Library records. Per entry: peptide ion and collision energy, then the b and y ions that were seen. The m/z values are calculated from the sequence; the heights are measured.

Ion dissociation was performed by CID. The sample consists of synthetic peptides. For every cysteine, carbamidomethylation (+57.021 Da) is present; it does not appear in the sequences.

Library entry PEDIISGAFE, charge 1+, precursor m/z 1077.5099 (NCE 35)
• 342.130 <160> "b3"
• 455.214 <210> "b4"
• 510.219 <80> "y5"
• 568.298 <320> "b5"
• 623.304 <80> "y6"
• 655.330 <150> "b6"
• 712.351 <90> "b7"
• 736.388 <40> "y7"
• 783.388 <819> "b8"
• 851.415 <20> "y8"
• 930.457 <999> "b9"

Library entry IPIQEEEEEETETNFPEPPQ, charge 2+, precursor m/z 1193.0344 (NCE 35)
• 341.182 <350> "y3"
• 470.225 <10> "y4"
• 567.277 <679> "y5"
• 710.372 <20> "b6"
• 714.346 <480> "y6"
• 828.389 <140> "y7"
• 839.415 <40> "b7"
• 929.436 <480> "y8"
• 968.457 <70> "b8"
• 1058.479 <150> "y9"
• 1097.500 <120> "b9"
• 1159.527 <260> "y10"
• 1226.542 <250> "b10"
• 1288.569 <100> "y11"
• 1327.590 <90> "b11"
• 1417.612 <60> "y12"
• 1456.633 <589> "b12"
• 1546.654 <30> "y13"
• 1557.680 <80> "b13"
• 1671.723 <440> "b14"
• 1675.697 <20> "y14"
• 1818.792 <999> "b15"
• 1915.844 <10> "b16"

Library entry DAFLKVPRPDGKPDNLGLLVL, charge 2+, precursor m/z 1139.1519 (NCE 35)
• 334.140 <40> "b3"
• 447.224 <60> "b4"
• 575.319 <30> "b5"
• 674.387 <230> "b6"
• 675.885 <50> "y13++"
• 741.487 <20> "y7"
• 768.912 <10> "b14++"
• 825.934 <10> "b15++"
• 851.996 <20> "y16++"
• 882.476 <70> "b16++"
• 910.986 <40> "b17++"
• 916.044 <30> "y17++"
• 927.541 <80> "b8"
• 953.567 <100> "y9"
• 967.528 <220> "b18++"
• 972.586 <40> "y18++"
• 1024.594 <709> "b9"
• 1046.120 <30> "y19++"
• 1073.605 <999> "b20++"
• 1081.662 <330> "y10"
• 1139.621 <40> "b10"
• 1196.642 <20> "b11"
• 1324.737 <190> "b12"
• 1350.763 <40> "y13"
• 1421.790 <20> "b13"
• 1536.817 <220> "b14"
• 1603.917 <330> "y15"
• 1650.860 <20> "b15"
• 1702.985 <100> "y16"
• 1763.944 <20> "b16"
• 1831.080 <20> "y17"

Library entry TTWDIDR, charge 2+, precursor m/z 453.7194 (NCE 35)
• 175.119 <130> "y1"
• 203.103 <260> "b2"
• 290.146 <20> "y2"
• 352.672 <140> "y5++"
• 389.182 <20> "b3"
• 403.230 <60> "y3"
• 504.209 <20> "b4"
• 518.257 <140> "y4"
• 704.336 <999> "y5"

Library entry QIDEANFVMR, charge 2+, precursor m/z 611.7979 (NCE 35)
• 175.119 <90> "y1"
• 242.150 <170> "b2"
• 306.159 <809> "y2"
• 333.673 <10> "y5++"
• 357.177 <60> "b3"
• 369.192 <30> "y6++"
• 405.228 <939> "y3"
• 433.713 <50> "y7++"
• 486.219 <70> "b4"
• 491.227 <290> "y8++"
• 547.769 <80> "y9++"
• 552.296 <779> "y4"
• 557.257 <100> "b5"
• 666.339 <999> "y5"
• 671.299 <40> "b6"
• 737.376 <949> "y6"
• 818.368 <60> "b7"
• 866.419 <250> "y7"
• 917.436 <70> "b8"
• 981.446 <999> "y8"
• 1048.477 <90> "b9"
• 1094.530 <30> "y9"

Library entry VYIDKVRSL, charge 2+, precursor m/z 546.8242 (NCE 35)
• 219.134 <20> "y2"
• 263.139 <569> "b2"
• 301.703 <100> "y5++"
• 359.216 <110> "y6++"
• 375.235 <270> "y3"
• 376.223 <100> "b3"
• 415.758 <999> "y7++"
• 437.761 <270> "b7++"
• 474.303 <490> "y4"
• 481.277 <350> "b8++"
• 491.250 <210> "b4"
• 497.290 <839> "y8++"
• 602.398 <539> "y5"
• 619.345 <40> "b5"
• 717.425 <859> "y6"
• 718.413 <300> "b6"
• 830.509 <829> "y7"
• 874.515 <20> "b7"
• 961.547 <130> "b8"
• 993.573 <30> "y8"

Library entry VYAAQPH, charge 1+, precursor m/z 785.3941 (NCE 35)
• 253.130 <999> "y2"
• 263.139 <90> "b2"
• 334.176 <330> "b3"
• 381.188 <120> "y3"
• 405.213 <310> "b4"
• 452.225 <130> "y4"
• 523.262 <260> "y5"
• 533.272 <899> "b5"
• 630.325 <170> "b6"
• 686.326 <60> "y6"

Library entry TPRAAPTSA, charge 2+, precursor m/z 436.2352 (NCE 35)
• 177.087 <260> "y2"
• 199.108 <20> "b2"
• 278.135 <20> "y3"
• 297.672 <20> "b6++"
• 348.195 <100> "b7++"
• 355.209 <30> "b3"
• 375.187 <470> "y4"
• 385.711 <30> "y8++"
• 391.711 <999> "b8++"
• 446.225 <10> "y5"
• 497.283 <529> "b5"
• 517.262 <10> "y6"
• 594.336 <30> "b6"
• 673.363 <10> "y7"
• 695.383 <529> "b7"
• 782.416 <40> "b8"

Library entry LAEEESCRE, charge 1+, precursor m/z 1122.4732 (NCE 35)
• 443.214 <20> "b4"
• 464.192 <40> "y3"
• 551.224 <529> "y4"
• 572.256 <40> "b5"
• 659.288 <20> "b6"
• 680.267 <589> "y5"
• 809.309 <999> "y6"
• 819.319 <40> "b7"
• 938.352 <90> "y7"
• 975.420 <559> "b8"
• 1009.389 <80> "y8"

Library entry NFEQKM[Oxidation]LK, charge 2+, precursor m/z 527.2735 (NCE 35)
• 260.197 <70> "y2"
• 324.161 <20> "b5++"
• 391.161 <10> "b3"
• 396.718 <20> "y6++"
• 407.232 <220> "y3"
• 454.221 <140> "b7++"
• 470.252 <999> "y7++"
• 519.220 <679> "b4"
• 647.315 <100> "b5"
• 663.386 <20> "y5"
• 792.428 <10> "y6"
• 794.350 <50> "b6"
• 907.434 <250> "b7"
• 939.497 <20> "y7"

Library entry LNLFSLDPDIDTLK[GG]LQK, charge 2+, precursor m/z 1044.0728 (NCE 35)
• 341.218 <40> "b3"
• 388.255 <40> "y3"
• 488.287 <30> "b4"
• 575.319 <30> "b5"
• 630.393 <80> "y4"
• 642.862 <60> "y10++"
• 688.403 <40> "b6"
• 700.375 <10> "y11++"
• 743.477 <30> "y5"
• 756.917 <20> "y12++"
• 800.433 <20> "y13++"
• 803.430 <190> "b7"
• 844.525 <100> "y6"
• 873.967 <50> "y14++"
• 930.509 <30> "y15++"
• 959.552 <140> "y7"
• 971.020 <10> "b16++"
• 987.531 <50> "y16++"
• 1015.509 <30> "b9"
• 1072.636 <60> "y8"
• 1128.594 <30> "b10"
• 1187.663 <30> "y9"
• 1243.620 <20> "b11"
• 1284.716 <999> "y10"
• 1399.743 <360> "y11"
• 1457.752 <20> "b13"
• 1512.827 <90> "y12"
• 1599.859 <130> "y13"
• 1699.890 <40> "b14"
• 1746.927 <20> "y14"
• 1812.974 <20> "b15"

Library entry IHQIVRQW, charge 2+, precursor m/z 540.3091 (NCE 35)
• 205.097 <20> "y1"
• 251.150 <599> "b2"
• 333.156 <20> "y2"
• 374.235 <10> "b6++"
• 379.209 <260> "b3"
• 438.264 <250> "b7++"
• 483.767 <639> "y7++"
• 489.257 <210> "y3"
• 492.293 <100> "b4"
• 588.325 <200> "y4"
• 591.361 <90> "b5"
• 701.409 <350> "y5"
• 747.462 <70> "b6"
• 829.468 <999> "y6"
• 875.521 <40> "b7"

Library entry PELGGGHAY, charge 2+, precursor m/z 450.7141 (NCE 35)
• 182.081 <80> "y1"
• 227.103 <589> "b2"
• 253.118 <140> "y2"
• 281.124 <20> "y6++"
• 324.659 <549> "b7++"
• 337.666 <10> "y7++"
• 340.187 <250> "b3"
• 360.177 <739> "b8++"
• 390.177 <20> "y3"
• 397.208 <30> "b4"
• 504.220 <80> "y5"
• 511.251 <20> "b6"
• 561.242 <480> "y6"
• 648.310 <220> "b7"
• 674.326 <999> "y7"
• 719.347 <50> "b8"
• 803.368 <120> "y8"